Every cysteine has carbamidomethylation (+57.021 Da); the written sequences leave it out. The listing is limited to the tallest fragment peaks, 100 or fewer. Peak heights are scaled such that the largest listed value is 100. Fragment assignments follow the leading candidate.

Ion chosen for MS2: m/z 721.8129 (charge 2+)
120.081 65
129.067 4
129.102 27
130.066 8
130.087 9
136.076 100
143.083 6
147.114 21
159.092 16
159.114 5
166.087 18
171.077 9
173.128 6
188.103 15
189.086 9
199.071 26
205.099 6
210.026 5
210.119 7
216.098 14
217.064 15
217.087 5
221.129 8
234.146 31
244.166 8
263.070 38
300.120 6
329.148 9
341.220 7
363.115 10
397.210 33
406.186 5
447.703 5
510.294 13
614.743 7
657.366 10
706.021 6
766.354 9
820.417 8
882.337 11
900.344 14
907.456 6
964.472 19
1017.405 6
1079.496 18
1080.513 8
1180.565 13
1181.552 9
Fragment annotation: immonium Y = 136.076 | immonium F = 120.081 | b2 = 263.070 | y3 = 397.210 | y2 = 234.146 | y1-H2O = 129.102 | b2-CH4SO = 199.071 | y1 = 147.114 | y8 = 964.472 | y9 = 1079.496 | y4 = 510.294 | y10 = 1180.565 | y5 = 657.366 | y1-NH3 = 130.087 | y6 = 820.417 | y7 = 907.456 | b3-CH4SO = 300.120
Sequences that fit:
* M[Oxidation]DTDGSYFLYSK (0.99)
Bonds covered: 10 of 11; Observed mass: 1441.611 Da; Order not shown by the fragments: M1-D2

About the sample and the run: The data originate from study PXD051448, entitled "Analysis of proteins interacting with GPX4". The biological material was derived from Homo sapiens. Sample details: strain: HEK293T; material: cell lysate; genotype: empty vector; extract: anti-Flag immunoprecipitation. Enzymatic digestion was performed using trypsin. Spectra were acquired by HCD fragmentation; the instrument was LTQ Orbitrap.